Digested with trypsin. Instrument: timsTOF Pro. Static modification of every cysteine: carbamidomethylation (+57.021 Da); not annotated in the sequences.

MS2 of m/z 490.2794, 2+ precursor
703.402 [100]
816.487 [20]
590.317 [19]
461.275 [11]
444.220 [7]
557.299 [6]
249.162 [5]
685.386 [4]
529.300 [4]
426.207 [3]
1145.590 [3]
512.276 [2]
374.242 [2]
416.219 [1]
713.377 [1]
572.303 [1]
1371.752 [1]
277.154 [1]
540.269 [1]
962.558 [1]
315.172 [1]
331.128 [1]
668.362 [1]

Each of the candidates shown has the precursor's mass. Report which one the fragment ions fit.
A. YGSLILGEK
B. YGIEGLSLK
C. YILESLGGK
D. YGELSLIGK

C, peptide YILESLGGK. A count of matched b and y ions gives 1 for A, 1 for B, 6 for C and 1 for D.

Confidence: firm, 99%
What each peak is: 249.16 = a2, 277.15 = b2, 374.24 = y4, 461.28 = y5, 572.30 = y6-H2O, 590.32 = y6, 685.39 = y7-H2O, 703.40 = y7, 816.49 = y8